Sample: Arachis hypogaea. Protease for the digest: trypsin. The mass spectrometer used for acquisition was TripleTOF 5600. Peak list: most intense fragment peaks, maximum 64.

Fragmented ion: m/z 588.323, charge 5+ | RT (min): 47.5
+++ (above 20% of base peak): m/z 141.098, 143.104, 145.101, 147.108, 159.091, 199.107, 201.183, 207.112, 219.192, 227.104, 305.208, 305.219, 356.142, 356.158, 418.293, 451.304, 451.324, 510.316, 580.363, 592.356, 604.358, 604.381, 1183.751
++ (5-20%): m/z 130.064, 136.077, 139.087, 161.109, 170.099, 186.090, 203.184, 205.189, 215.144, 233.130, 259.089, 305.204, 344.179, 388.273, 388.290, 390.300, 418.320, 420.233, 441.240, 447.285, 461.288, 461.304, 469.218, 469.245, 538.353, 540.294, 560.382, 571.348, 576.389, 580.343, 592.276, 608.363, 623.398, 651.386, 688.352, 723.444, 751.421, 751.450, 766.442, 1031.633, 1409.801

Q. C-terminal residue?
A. K (lysine).

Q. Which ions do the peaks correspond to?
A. 418.293 b1, 451.324 y1, 356.142 internal-PEE, 159.091 immonium W, 1183.751 b4, 604.381 b2, 592.356 b4^2, 580.363 y2, 651.386 y3, 751.450 b3, 390.300 a1, 723.444 a3, 576.389 a2, 1409.801 b6

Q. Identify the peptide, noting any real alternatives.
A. (itraq8)-LWFK(itraq8)PEELVSFTSNAEK(itraq8), 0.99

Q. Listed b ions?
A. b1, b2, b3, b4 and b6.